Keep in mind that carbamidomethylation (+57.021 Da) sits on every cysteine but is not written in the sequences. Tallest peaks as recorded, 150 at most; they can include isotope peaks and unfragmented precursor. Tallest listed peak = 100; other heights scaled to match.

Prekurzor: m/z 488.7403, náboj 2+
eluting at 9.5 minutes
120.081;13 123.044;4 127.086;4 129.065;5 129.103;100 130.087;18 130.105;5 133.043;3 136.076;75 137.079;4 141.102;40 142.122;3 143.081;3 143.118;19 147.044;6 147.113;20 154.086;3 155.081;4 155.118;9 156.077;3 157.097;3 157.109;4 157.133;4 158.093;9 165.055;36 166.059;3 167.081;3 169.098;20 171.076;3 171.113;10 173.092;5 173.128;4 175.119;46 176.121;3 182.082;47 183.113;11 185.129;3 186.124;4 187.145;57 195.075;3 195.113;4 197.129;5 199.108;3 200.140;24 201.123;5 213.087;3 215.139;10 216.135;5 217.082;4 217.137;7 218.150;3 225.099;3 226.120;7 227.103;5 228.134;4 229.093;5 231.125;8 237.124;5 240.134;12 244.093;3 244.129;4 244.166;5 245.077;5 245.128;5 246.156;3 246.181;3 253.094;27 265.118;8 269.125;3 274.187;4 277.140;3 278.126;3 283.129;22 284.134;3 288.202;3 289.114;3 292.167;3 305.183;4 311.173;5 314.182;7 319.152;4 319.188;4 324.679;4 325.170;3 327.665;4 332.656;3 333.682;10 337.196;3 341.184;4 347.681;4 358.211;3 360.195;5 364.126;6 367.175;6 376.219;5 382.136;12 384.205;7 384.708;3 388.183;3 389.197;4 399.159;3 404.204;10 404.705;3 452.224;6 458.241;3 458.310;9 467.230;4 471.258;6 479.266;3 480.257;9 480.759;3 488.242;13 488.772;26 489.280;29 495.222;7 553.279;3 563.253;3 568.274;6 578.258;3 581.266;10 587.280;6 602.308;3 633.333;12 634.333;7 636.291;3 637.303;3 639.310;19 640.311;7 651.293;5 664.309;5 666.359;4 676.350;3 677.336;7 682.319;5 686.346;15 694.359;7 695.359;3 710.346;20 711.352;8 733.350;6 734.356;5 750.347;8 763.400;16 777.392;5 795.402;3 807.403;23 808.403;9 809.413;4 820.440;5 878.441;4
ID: AKHDELTY
Match probability: 0.98
Alternative assignments: -
Modified residues: none | Chemical formula: C43H65N11O15 | Calculated monoisotopic mass: 975.4662 Da | Source protein: Cystatin-B (CSTB, P04080) | Protein's organism: Homo sapiens | Peptide ends: one end was not made by the enzyme
Annotated peaks: immonium Y (136.076) | y1 (182.082) | b2 (200.140) | y2 (283.129) | int(HDE) (382.136) | b2-NH3 (183.113) | b5 (581.266) | y2-H2O (265.118) | b6 (694.359) | int(HDEL) (495.222) | b6-NH3 (677.336) | int(HDE-H2O) (364.126) | b4 (452.224) | b7-H2O (777.392) | b3-H2O (319.188) | immonium Y isotope (137.079) | b7-H2O(2+) (389.197) | a6 (666.359) | b6(2+) (347.681) | b5-H2O (563.253) | b6-H2O (676.350) | b7 (795.402) | b6 isotope (695.359) | y2 isotope (284.134) | b3 (337.196)

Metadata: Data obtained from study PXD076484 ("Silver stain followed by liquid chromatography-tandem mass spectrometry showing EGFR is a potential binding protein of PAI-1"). The sample derives from Homo sapiens. Sample details: strain: Panc-1; material: pancreatic ductal adenocarcinoma cells; treatment: pull-down with bait Flag-PAI-1; extract: anti-Flag immunoprecipitate. The protease used was trypsin. Mass spectrometer Q Exactive Plus, fragmentation HCD.